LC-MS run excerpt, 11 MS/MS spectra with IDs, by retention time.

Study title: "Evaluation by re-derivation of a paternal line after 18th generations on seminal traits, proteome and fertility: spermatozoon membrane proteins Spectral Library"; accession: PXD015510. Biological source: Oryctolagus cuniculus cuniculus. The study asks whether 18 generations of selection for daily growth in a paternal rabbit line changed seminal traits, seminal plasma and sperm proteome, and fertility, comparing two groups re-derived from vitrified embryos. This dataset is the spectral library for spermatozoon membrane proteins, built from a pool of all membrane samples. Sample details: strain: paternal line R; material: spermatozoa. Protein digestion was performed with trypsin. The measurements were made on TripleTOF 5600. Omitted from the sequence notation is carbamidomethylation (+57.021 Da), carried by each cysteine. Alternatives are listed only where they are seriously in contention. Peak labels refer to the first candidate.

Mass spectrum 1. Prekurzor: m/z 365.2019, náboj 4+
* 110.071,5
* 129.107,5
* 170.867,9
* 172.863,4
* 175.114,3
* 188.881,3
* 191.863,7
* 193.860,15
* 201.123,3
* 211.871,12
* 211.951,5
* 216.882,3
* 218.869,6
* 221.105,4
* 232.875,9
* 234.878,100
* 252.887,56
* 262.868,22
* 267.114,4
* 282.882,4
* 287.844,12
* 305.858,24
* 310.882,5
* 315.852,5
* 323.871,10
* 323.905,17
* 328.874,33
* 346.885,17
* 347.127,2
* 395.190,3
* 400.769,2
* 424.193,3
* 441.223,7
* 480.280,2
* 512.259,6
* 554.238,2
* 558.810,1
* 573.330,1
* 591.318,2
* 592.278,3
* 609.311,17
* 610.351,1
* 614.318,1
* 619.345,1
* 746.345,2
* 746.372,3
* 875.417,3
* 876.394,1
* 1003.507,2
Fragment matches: 441.22 -> y3 +HER, 512.26 -> y4 +A, 609.31 -> y5 +P, 746.37 -> y6 +H, 875.42 -> y7 +E, 1003.51 -> y8 +K, 424.19 -> y3-NH3, 592.28 -> y5-NH3, 614.32 -> y10-H2O(2+), 110.07 -> Imm-H
Sequence: LVELKEHPAHER, probability 90%
Error: -0.1 ppm; Bonds covered: 6 of 11; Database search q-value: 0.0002

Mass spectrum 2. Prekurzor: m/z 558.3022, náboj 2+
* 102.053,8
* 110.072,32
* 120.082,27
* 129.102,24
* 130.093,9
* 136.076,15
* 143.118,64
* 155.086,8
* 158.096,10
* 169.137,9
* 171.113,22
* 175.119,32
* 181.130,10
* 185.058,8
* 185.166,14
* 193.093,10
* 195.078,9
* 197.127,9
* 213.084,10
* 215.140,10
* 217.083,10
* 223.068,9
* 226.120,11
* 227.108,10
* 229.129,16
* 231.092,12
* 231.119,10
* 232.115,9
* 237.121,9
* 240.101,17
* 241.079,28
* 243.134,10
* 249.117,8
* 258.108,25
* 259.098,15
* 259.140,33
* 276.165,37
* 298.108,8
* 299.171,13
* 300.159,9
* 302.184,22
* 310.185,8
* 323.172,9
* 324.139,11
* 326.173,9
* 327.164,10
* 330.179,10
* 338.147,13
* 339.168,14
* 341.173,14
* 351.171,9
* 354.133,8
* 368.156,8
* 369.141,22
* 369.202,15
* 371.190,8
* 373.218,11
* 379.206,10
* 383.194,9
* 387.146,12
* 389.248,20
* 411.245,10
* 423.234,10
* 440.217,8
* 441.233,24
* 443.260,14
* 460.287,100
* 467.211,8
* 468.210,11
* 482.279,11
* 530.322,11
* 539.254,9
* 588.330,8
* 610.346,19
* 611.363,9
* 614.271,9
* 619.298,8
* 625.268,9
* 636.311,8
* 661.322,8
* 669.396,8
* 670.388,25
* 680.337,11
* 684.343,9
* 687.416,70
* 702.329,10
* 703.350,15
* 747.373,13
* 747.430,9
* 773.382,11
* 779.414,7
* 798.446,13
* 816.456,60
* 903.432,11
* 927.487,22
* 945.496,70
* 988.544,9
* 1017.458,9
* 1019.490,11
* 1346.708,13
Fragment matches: 175.12 -> y1 +R, 276.17 -> y2 +T, 389.25 -> y3 +I, 460.29 -> y4 +A, 687.42 -> y6 +QV, 816.46 -> y7 +E, 945.50 -> y8 +E, 171.11 -> b2 +GL, 300.16 -> b3 +E, 259.14 -> y2-NH3, 443.26 -> y4-NH3, 669.40 -> y6-H2O, 670.39 -> y6-NH3, 798.45 -> y7-H2O, 927.49 -> y8-H2O, 539.25 -> b5-H2O, 143.12 -> a2, 299.17 -> int. QVA, 102.05 -> Imm-E
Sequence: GLEEQVAITR, probability 90%
Error: -7.5 ppm; Bonds covered: 7 of 9; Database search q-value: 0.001

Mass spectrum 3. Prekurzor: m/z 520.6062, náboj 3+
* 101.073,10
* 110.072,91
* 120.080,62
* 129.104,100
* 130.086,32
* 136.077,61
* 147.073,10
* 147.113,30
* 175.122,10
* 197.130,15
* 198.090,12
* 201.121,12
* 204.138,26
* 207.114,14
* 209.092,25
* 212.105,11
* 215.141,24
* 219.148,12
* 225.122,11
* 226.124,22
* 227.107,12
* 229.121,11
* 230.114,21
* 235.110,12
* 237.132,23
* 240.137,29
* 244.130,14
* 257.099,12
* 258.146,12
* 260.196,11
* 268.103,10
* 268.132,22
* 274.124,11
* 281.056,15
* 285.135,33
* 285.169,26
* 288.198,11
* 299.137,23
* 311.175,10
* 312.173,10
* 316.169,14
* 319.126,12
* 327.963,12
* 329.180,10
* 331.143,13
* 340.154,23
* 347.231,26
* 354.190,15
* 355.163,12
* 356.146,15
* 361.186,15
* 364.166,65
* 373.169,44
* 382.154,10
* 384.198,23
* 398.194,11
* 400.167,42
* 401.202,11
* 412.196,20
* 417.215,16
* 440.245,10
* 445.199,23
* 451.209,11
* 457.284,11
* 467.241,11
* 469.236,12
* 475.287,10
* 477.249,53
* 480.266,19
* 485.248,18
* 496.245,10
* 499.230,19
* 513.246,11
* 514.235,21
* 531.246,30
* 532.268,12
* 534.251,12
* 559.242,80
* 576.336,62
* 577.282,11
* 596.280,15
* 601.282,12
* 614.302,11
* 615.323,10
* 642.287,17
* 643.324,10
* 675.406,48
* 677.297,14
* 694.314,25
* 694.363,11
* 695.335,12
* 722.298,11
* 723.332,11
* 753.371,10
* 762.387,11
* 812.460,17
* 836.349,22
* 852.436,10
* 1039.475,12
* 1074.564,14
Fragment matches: 147.11 -> y1 +K, 260.20 -> y2 +L, 347.23 -> y3 +S, 475.29 -> y4 +Q, 576.34 -> y5 +T, 675.41 -> y6 +V, 812.46 -> y7 +H, 480.27 -> y8(2+) +F, 1074.56 -> y9 +D, 244.13 -> b2 +DK, 373.17 -> b3 +E, 601.28 -> b5 +ID, 129.10 -> y1-H2O, 130.09 -> y1-NH3, 457.28 -> y4-H2O, 355.16 -> b3-H2O, 356.15 -> b3-NH3, 469.24 -> b4-NH3, 534.25 -> b9-H2O(2+), 642.29 -> b11-NH3(2+), 329.18 -> int. VTQ, 485.25 -> int. FHVT, 499.23 -> int. DFHV, 513.25 -> int. IDFH, 110.07 -> Imm-H, 120.08 -> Imm-F
Sequence: DKEIDFHVTQSLK, probability 99%
Error: -1.5 ppm; Bonds covered: 11 of 12; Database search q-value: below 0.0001

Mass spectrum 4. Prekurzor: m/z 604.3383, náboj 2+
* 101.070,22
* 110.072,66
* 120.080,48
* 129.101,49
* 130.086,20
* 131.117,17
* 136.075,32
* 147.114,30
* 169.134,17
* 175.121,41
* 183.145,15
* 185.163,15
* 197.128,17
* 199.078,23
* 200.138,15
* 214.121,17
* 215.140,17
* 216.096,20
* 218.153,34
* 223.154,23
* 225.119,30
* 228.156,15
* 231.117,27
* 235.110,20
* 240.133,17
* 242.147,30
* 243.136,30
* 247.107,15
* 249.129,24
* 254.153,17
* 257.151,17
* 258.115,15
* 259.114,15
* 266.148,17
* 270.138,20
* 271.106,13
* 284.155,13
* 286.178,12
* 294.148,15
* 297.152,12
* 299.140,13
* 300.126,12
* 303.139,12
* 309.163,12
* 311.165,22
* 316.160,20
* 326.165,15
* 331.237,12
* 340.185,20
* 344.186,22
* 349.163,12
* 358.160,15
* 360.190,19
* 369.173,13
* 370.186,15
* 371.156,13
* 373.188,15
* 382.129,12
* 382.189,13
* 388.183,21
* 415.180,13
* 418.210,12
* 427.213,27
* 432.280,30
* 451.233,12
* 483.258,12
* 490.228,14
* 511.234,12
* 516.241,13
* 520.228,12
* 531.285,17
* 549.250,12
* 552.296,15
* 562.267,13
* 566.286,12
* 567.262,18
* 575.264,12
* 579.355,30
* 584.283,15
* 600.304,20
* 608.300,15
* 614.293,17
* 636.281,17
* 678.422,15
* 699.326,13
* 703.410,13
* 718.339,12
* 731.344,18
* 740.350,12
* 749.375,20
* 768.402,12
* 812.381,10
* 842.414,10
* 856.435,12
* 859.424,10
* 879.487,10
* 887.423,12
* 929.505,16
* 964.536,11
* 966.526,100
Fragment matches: 147.11 -> y1 +K, 218.15 -> y2 +A, 331.24 -> y3 +I, 432.28 -> y4 +T, 579.36 -> y5 +F, 678.42 -> y6 +V, 879.49 -> y8 +SN, 966.53 -> y9 +S, 242.15 -> b2 +LQ, 130.09 -> y1-NH3, 225.12 -> b2-NH3, 859.42 -> b8-H2O, 286.18 -> int. TIA, 388.18 -> int. SSNV, 101.07 -> Imm-Q, 120.08 -> Imm-F
Sequence: LQSSNVFTIAK, probability 99%
Error: +1.0 ppm; Bonds covered: 8 of 10; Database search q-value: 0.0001

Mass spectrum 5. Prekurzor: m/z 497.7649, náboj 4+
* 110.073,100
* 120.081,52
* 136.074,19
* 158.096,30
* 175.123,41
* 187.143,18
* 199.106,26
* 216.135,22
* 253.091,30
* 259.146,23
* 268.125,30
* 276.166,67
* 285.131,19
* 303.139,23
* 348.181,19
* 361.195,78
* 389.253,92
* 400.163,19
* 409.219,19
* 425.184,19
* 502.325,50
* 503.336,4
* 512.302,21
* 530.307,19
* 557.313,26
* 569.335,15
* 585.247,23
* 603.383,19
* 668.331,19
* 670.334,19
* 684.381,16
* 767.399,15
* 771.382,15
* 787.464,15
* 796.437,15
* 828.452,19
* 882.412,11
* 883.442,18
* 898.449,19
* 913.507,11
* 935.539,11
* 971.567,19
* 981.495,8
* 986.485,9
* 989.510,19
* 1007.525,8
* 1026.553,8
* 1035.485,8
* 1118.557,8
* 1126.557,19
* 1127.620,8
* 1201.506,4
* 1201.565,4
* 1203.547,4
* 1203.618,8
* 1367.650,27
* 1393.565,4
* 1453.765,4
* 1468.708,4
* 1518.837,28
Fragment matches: 276.17 -> y2 +TR, 389.25 -> y3 +I, 502.33 -> y4 +L, 603.38 -> y5 +T, 787.46 -> y7 +PS, 971.57 -> y9 +PS, 1518.84 -> y13, 828.45 -> y14(2+) +H, 585.25 -> b5, 1201.57 -> b10, 1367.65 -> b12-H2O, 1468.71 -> b13-H2O, 898.45 -> b16-H2O(2+), 400.16 -> int. FHD, 530.31 -> int. IYRP, 110.07 -> Imm-H, 120.08 -> Imm-F, 136.07 -> Imm-Y
Sequence: ANFHDIYRPSPSTLITR, probability 99%
Error: +1.5 ppm; Bonds covered: 9 of 16; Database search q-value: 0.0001

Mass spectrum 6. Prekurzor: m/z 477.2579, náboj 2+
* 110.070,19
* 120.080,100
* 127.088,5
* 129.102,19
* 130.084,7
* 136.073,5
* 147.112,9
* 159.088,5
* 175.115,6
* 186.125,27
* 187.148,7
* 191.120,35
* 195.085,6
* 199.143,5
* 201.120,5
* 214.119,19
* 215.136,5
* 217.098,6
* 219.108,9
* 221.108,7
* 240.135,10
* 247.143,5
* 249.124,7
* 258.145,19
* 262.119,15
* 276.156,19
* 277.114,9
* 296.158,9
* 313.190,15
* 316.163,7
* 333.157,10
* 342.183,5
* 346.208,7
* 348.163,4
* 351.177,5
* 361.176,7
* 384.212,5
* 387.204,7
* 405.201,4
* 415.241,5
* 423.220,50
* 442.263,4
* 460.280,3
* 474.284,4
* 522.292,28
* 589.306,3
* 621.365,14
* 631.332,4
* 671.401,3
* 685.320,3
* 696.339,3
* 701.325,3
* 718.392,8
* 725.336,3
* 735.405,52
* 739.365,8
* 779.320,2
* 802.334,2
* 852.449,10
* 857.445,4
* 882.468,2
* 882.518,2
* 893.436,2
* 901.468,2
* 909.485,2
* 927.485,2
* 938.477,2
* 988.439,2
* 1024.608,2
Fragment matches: 147.11 -> y1 +K, 276.16 -> y2 +E, 423.22 -> y3 +F, 522.29 -> y4 +V, 621.37 -> y5 +V, 735.41 -> y6 +N, 882.47 -> y7 +F, 333.16 -> b3 +AFN, 129.10 -> y1-H2O, 130.08 -> y1-NH3, 258.15 -> y2-H2O, 191.12 -> a2, 186.13 -> int. NV-CO, 199.14 -> int. VV, 214.12 -> int. NV, 247.14 -> int. VF, 262.12 -> int. FN, 120.08 -> Imm-F
Sequence: AFNVVFEK, probability 99%
Error: -0.6 ppm; Bonds covered: 7 of 7; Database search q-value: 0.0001

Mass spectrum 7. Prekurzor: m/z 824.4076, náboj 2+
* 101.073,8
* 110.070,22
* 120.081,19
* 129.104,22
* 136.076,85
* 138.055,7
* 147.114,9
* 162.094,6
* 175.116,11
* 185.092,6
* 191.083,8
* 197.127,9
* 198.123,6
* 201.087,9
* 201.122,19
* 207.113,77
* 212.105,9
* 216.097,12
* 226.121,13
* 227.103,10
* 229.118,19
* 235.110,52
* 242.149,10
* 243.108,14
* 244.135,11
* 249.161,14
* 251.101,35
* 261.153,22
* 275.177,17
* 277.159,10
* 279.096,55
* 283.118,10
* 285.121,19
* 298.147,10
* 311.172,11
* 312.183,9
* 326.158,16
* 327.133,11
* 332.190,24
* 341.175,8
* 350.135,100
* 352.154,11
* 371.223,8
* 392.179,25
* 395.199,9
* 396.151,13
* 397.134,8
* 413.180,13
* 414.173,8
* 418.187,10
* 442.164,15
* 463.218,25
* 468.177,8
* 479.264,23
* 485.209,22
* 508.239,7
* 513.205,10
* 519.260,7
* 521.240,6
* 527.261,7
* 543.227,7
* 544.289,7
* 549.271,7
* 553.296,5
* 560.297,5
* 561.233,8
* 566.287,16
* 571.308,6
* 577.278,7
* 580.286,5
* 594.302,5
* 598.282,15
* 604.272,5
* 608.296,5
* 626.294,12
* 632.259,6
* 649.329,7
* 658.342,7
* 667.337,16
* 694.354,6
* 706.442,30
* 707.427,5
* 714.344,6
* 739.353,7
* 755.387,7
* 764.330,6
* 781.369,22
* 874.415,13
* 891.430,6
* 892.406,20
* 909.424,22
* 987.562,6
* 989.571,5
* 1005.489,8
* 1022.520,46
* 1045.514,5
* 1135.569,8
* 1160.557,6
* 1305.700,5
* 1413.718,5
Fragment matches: 147.11 -> y1 +K, 261.15 -> y2 +N, 332.19 -> y3 +A, 479.26 -> y4 +F, 566.29 -> y5 +S, 667.34 -> y6 +T, 781.37 -> y7 +N, 1022.52 -> y9 +IQ, 1413.72 -> y12 +DYL, 235.11 -> b2 +AY, 350.14 -> b3 +D, 513.21 -> b4 +Y, 626.29 -> b5 +L, 739.35 -> b6 +I, 549.27 -> y5-NH3, 649.33 -> y6-H2O, 891.43 -> y8-H2O, 892.41 -> y8-NH3, 1005.49 -> y9-NH3, 207.11 -> a2, 598.28 -> a5, 216.10 -> int. NT, 242.15 -> int. IQ, 243.11 -> int. QN, 251.10 -> int. YD-CO, 279.10 -> int. YD, 392.18 -> int. DYL, 120.08 -> Imm-F, 136.08 -> Imm-Y
Sequence: AYDYLIQNTSFANK, probability 99%
Error: +4.0 ppm; Bonds covered: 12 of 13; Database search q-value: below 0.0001

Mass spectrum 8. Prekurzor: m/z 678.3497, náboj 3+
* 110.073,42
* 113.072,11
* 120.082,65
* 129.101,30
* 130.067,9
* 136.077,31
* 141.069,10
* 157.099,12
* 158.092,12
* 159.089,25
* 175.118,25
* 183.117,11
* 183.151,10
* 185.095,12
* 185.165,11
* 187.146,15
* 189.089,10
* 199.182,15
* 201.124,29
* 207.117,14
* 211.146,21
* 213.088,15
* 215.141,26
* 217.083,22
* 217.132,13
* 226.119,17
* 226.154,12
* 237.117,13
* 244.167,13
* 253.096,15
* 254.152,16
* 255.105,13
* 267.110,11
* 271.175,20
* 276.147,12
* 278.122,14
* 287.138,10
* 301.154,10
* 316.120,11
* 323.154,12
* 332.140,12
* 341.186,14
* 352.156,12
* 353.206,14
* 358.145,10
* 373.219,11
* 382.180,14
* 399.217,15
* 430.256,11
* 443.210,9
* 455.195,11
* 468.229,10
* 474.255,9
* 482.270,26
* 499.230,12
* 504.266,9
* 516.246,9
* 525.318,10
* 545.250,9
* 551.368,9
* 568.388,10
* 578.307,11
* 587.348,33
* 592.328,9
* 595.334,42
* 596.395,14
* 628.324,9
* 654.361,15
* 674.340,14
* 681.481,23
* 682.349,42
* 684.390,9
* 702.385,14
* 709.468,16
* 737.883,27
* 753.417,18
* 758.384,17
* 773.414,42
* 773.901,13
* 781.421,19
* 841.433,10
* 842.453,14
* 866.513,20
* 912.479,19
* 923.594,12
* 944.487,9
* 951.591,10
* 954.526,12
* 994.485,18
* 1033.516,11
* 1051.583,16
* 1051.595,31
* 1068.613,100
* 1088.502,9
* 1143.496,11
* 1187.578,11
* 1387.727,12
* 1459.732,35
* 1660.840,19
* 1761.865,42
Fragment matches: 175.12 -> y1 +R, 587.35 -> y5, 702.39 -> y6 +D, 1068.61 -> y9 +PLR, 592.33 -> y10(2+) +D, 1387.73 -> y12 +GF, 737.88 -> y13(2+) +S, 773.41 -> y14(2+) +A, 1660.84 -> y15 +D, 1761.87 -> y16 +T, 158.09 -> y1-NH3, 271.18 -> y2-NH3, 954.53 -> y8-NH3, 1051.60 -> y9-NH3, 254.15 -> b3-H2O, 244.17 -> a3, 482.27 -> int. DPLR, 682.35 -> int. PLRDAE, 120.08 -> Imm-F
Sequence: GTITDASGFDPLRDAEVLR, probability 99%
Error: +2.3 ppm; Bonds covered: 10 of 18; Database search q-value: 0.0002

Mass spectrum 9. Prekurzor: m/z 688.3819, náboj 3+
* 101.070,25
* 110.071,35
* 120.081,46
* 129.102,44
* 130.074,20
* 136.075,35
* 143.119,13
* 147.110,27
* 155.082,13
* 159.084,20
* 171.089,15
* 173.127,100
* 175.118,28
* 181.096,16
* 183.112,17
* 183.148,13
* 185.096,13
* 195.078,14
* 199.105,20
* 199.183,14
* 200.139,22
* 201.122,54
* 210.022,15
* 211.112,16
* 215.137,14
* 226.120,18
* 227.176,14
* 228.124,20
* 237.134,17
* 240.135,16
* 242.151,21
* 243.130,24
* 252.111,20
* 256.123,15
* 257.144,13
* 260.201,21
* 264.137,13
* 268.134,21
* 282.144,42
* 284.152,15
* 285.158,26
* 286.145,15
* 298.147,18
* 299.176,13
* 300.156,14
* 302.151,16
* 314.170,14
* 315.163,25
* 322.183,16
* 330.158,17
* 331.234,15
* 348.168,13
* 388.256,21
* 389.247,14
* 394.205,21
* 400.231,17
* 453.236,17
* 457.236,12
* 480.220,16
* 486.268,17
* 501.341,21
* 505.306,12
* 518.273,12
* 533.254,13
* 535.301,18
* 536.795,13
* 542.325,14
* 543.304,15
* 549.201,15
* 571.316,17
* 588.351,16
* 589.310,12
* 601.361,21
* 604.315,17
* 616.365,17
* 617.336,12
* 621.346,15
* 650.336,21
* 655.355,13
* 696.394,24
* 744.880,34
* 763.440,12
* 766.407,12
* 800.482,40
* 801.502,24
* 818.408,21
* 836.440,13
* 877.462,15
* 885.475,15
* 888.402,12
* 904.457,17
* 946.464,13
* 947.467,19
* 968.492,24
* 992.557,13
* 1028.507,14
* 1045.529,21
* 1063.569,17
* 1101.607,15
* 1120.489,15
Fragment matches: 147.11 -> y1 +K, 260.20 -> y2 +L, 331.23 -> y3 +A, 388.26 -> y4 +G, 501.34 -> y5 +L, 800.48 -> y8 +PTT, 1101.61 -> y11 +DSV, 201.12 -> b2 +TV, 315.16 -> b3 +N, 129.10 -> y1-H2O, 183.11 -> b2-H2O, 173.13 -> a2, 110.07 -> Imm-H
Sequence: TVNLGLNHLDSVPTTLGALK, probability 90%
Error: -8.9 ppm; Bonds covered: 9 of 19; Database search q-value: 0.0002

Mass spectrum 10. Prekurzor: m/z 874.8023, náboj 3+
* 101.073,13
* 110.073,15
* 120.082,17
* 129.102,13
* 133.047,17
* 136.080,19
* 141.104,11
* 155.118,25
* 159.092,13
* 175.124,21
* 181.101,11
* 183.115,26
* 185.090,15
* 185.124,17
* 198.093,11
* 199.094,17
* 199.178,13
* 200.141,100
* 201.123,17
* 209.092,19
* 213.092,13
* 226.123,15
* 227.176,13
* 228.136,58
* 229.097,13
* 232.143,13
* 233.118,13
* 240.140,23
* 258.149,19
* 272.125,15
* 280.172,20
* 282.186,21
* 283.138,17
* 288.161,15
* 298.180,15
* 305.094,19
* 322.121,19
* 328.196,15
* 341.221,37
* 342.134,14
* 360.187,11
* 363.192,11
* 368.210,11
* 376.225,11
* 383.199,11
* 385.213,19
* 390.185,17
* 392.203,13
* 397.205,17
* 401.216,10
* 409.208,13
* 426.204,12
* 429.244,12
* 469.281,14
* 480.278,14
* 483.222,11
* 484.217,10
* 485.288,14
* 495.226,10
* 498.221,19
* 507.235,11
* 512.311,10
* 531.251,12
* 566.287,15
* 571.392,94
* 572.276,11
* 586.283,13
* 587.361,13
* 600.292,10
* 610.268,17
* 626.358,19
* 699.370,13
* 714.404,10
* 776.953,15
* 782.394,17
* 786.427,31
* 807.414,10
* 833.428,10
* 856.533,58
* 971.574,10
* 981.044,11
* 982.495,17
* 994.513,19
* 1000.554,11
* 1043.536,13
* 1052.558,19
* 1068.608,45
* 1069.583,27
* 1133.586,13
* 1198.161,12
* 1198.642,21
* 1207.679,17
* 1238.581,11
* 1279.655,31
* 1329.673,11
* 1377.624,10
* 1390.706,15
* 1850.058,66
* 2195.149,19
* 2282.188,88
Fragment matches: 175.12 -> y1 +R, 232.14 -> y2 +G, 571.39 -> y5 +LLL, 856.53 -> y8 +LGD, 971.57 -> y9 +D, 1068.61 -> y10 +P, 776.95 -> y14(2+), 1850.06 -> y17 +PSL, 1069.58 -> y19(2+) +CQ, 2195.15 -> y20 +G, 2282.19 -> y21 +S, 1198.16 -> y22(2+) +I, 228.14 -> b2 +NL, 341.22 -> b3 +I, 328.20 -> y3-NH3, 1207.68 -> y11-NH3, 981.04 -> y18-NH3(2+), 200.14 -> a2, 258.15 -> int. ISG, 298.18 -> int. PSL, 305.09 -> int. SGC, 383.20 -> int. PDLG, 385.21 -> int. PSLS, 485.29 -> int. SLQR, 498.22 -> int. PDLGD, 626.36 -> int. PSLSLQ, 101.07 -> Imm-Q
Sequence: NLISGCQPSLSLQRPDLGDLLLGR, probability 90%
Error: -4.1 ppm; Bonds covered: 12 of 23; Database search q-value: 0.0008

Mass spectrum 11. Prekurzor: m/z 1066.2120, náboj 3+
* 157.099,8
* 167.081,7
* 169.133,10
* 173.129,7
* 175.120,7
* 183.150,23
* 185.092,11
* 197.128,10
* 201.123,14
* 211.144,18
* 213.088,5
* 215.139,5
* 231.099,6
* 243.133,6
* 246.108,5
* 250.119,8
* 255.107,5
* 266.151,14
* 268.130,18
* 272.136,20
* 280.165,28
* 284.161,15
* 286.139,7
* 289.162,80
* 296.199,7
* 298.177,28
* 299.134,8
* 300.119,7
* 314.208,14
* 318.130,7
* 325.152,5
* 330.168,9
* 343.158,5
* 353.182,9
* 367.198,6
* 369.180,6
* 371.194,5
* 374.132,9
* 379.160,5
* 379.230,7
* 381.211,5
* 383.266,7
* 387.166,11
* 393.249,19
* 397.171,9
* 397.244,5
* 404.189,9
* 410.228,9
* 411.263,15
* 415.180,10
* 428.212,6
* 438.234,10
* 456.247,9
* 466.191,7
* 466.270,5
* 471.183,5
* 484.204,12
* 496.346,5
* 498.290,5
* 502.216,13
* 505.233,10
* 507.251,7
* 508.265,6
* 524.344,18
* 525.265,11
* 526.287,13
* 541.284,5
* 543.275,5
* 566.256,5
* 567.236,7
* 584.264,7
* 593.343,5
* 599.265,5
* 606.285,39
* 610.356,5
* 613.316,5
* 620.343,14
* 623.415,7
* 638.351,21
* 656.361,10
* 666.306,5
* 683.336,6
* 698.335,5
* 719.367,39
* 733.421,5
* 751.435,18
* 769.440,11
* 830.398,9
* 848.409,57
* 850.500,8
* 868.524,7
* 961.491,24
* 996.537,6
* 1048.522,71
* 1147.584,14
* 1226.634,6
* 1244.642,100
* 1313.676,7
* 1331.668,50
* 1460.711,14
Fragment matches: 175.12 -> y1 +R, 289.16 -> y2 +N, 404.19 -> y3 +D, 505.23 -> y4 +T, 606.29 -> y5 +T, 719.37 -> y6 +I, 848.41 -> y7 +E, 961.49 -> y8 +I, 1048.52 -> y9 +S, 1147.58 -> y10 +V, 1244.64 -> y11 +P, 1331.67 -> y12 +S, 1460.71 -> y13 +E, 246.11 -> b3 +SGT, 343.16 -> b4 +P, 456.25 -> b5 +I, 543.28 -> b6 +S, 656.36 -> b7 +L, 769.44 -> b8 +L, 868.52 -> b9 +V, 272.14 -> y2-NH3, 387.17 -> y3-NH3, 830.40 -> y7-H2O, 1226.63 -> y11-H2O, 1313.68 -> y12-H2O, 325.15 -> b4-H2O, 438.23 -> b5-H2O, 525.27 -> b6-H2O, 638.35 -> b7-H2O, 751.44 -> b8-H2O, 850.50 -> b9-H2O, 167.08 -> int. SP-H2O, 169.13 -> int. PV-CO, 173.13 -> int. IS-CO, 183.15 -> int. PI-CO, 185.09 -> int. SP, 197.13 -> int. PV, 201.12 -> int. IS, 211.14 -> int. PI, 213.09 -> int. TE-H2O, 215.14 -> int. IT, 231.10 -> int. TE, 243.13 -> int. IE, 266.15 -> int. SPV-H2O, 268.13 -> int. PST-H2O, 280.17 -> int. PIS-H2O, 284.16 -> int. SPV, 286.14 -> int. PST, 296.20 -> int. ISL-H2O, 298.18 -> int. PIS, 299.13 -> int. NSP, 300.12 -> int. STE-H2O, 314.21 -> int. ISL, 318.13 -> int. STE, 330.17 -> int. SIE, 371.19 -> int. SPVS, 374.13 -> int. GDNS, 383.27 -> int. LLVG, 397.24 -> int. PVSI, 411.26 -> int. PISL, 415.18 -> int. PSTE, 502.22 -> int. PSTES, 524.34 -> int. PISLL, 526.29 -> int. PVSIE, 599.27 -> int. PSTESP, 623.42 -> int. PISLLV
Sequence: SGTPISLLVGDNSPLPSTESPVSIEITTDNR, probability 99%
Error: -0.2 ppm; Bonds covered: 20 of 30; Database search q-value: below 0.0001